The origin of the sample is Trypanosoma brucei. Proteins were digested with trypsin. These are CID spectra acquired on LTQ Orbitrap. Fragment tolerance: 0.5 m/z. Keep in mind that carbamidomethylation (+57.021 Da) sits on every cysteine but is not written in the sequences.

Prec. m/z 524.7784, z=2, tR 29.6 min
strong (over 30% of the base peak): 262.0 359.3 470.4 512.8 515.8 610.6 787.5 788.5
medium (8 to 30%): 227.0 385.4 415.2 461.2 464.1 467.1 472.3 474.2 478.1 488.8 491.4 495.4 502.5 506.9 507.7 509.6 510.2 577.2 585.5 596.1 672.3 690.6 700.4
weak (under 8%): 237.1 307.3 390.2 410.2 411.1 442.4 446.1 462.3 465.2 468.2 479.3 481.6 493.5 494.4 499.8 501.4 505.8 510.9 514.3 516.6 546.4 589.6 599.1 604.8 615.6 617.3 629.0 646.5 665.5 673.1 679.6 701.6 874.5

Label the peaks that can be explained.
mz,ion
359.3,y3
472.3,y4
585.5,y5
700.4,y6
787.5,y7
474.2,y8(2+)
262.0,b2
464.1,b4
577.2,b5
874.5,b8
446.1,b4-H2O
672.3,b6-H2O
515.8,prec-H2O(2+)
673.1,b6-H2O 13C
788.5,y7 13C

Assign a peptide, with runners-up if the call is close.
TCSDLLALR
Conf.: confident

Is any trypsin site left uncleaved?
None were missed.

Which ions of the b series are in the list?
b2, b4, b5 and b8.

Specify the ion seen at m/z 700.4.
You are looking at y6 at m/z 700.4, which corresponds to the last 6 residues (DLLALR), charge 1+.